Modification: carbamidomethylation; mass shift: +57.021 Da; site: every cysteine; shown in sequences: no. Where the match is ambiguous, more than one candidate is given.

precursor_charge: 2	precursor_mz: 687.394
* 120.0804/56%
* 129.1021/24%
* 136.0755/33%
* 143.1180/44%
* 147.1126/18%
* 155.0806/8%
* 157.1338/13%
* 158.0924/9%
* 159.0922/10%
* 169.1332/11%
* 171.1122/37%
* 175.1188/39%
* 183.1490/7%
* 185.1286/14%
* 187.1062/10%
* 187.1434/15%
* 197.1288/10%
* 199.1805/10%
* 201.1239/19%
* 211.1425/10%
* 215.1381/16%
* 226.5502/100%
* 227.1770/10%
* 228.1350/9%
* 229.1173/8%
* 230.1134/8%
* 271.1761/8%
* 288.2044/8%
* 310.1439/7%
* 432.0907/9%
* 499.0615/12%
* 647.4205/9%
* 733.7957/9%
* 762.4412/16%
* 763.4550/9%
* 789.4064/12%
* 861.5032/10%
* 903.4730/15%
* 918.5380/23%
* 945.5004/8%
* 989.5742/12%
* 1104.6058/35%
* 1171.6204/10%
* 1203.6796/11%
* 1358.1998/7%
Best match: AVVDAGVDLFVIR
How sure: leaning
Lower-ranked matches: AVVDAGVDIFVIR, doubtful
I/L variants: identical fragment masses.
Neutral mass: 1372.773 Da
Fragment ions for the leading candidate:
y(1)+ +R	175.1188
y(2)+ +I	288.2044
y(5)+ +LFV	647.4205
y(6)+ +D	762.4412
y(7)+ +V	861.5032
y(8)+ +G	918.5380
y(9)+ +A	989.5742
y(10)+ +D	1104.6058
y(11)+ +V	1203.6796
b(2)+ +AV	171.1122
y(1)-NH3+	158.0924
y(2)-NH3+	271.1761
a(2)+	143.1180
int DL-CO	201.1239
int AGV	228.1350
int DL	229.1173
Imm-F	120.0804

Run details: Recorded for this sample: material: tomb wall material. Cleaved with trypsin. MS used: Orbitrap Exploris 480.